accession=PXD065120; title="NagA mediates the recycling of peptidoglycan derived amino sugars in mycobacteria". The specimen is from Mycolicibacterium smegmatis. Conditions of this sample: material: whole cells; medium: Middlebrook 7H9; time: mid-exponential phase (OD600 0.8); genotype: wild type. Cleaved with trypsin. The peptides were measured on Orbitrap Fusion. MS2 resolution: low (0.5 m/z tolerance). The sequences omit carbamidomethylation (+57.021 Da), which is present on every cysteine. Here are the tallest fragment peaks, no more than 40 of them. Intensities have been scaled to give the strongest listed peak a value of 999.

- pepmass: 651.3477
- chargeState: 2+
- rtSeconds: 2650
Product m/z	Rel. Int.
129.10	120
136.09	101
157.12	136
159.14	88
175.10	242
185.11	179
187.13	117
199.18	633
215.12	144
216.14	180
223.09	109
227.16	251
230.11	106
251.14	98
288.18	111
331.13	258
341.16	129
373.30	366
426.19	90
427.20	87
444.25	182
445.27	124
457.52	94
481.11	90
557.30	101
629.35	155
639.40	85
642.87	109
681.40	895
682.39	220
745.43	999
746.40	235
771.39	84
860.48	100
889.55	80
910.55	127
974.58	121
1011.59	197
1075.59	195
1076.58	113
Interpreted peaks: {"y1-H2O": 157.12, "y1": 175.10, "a2": 199.18, "b2": 227.16, "y2": 288.18, "y7²⁺": 373.30, "y4-H2O": 426.19, "y4": 444.25, "b5": 557.30, "y7": 745.43, "y7+i": 746.40, "y8": 860.48, "y9": 974.58, "y10": 1075.59, "y10+i": 1076.58}
Suggested sequence: LLTNDPGM(ox)GVIR (0.99)
Modified residues: oxidation on M8; Elemental formula: C55H96N16O18S; Theoretical neutral mass: 1300.6809 Da; Error: -0.1 ppm; Matched intensity: 49%; Taxon: Mycolicibacterium smegmatis; Precursor neutral mass: 1300.681 Da